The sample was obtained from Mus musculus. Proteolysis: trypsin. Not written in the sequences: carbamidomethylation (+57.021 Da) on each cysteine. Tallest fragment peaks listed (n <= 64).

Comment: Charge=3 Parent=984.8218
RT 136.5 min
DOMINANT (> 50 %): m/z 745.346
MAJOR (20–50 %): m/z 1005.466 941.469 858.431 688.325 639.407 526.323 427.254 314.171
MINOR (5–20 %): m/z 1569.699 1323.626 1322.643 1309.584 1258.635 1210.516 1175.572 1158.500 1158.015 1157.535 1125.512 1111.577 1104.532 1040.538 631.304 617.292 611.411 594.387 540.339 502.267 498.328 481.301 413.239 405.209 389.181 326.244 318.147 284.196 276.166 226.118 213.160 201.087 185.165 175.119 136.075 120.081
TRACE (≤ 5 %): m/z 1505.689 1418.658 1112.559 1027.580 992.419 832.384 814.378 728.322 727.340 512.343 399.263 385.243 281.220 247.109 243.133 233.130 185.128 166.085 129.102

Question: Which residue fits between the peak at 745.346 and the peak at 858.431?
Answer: Difference 113.085, in line with leucine or isoleucine (L/I) (residue mass 113.084).

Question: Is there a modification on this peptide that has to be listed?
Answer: Yes: oxidation on M18.

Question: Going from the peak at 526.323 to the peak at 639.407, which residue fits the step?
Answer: Subtraction gives 113.084, which matches the residue mass of leucine or isoleucine (L/I) (113.084).

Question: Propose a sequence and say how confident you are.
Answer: VLAELLPQYLDQSCFAVM[Oxidation]LGGPEETR
Assignment confidence: 99%
Runners-up: none found

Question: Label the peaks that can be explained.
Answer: y7+ (745.346), y8+ (858.431), b5+ (526.323), y6+ (688.325), y9+ (1005.466), b6+ (639.407), internal LAE (314.171), internal LAEL (427.254), y9-CH4SO+ (941.469), internal PQ (226.118), y5+ (631.304), y10+ (1104.532), b4+ (413.239), y2+ (276.166), internal PQYLD (617.292), internal PQY (389.181), imm(F) (120.081), b2+ (213.160), y11+ (1175.572), y10-CH4SO+ (1040.538), a5+ (498.328), y20++ (1157.535), y3+ (405.209), y12+ (1322.643), a2+ (185.165), internal LPQY (502.267), b3+ (284.196), y1+ (175.119), y11-CH4SO+ (1111.577), a6+ (611.411), y14+ (1569.699), internal AE (201.087), y12-CH4SO+ (1258.635), imm(Y) (136.075), internal AVM[Oxidation] (318.147), internal LA (185.128), y7-H2O+ (727.340), b9+ (1027.580), y7-NH3+ (728.322), internal VM[Oxidation] (247.109), a4+ (385.243), internal EL (243.133)

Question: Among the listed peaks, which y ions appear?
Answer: y1, y2, y3, y5, y6, y7, y8, y9, y10, y11, y12, y14 and y20.

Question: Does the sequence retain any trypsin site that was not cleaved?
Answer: No, none.